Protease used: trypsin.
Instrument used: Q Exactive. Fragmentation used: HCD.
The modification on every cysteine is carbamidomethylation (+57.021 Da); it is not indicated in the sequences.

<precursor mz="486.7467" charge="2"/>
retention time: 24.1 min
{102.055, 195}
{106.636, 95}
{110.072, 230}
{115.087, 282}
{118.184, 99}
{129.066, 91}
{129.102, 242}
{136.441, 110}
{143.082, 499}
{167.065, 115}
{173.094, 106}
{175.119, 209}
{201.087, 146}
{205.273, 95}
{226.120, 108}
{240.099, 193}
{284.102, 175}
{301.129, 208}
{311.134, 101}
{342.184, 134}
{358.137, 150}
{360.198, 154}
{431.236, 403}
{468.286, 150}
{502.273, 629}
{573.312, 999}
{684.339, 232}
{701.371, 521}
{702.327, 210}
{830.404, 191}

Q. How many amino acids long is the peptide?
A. Peptide length = 10 residues.

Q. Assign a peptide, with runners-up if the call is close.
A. AAEQAAANAR
ID confidence: very high
Alternative assignments: none

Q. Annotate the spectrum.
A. 102.055 immonium E, 115.087 a2, 143.082 b2, 173.094 int. AE-28, 175.119 y1, 201.087 int. AE, 360.198 y3, 431.236 y4, 502.273 y5, 573.312 y6, 684.339 y7-17, 701.371 y7, 830.404 y8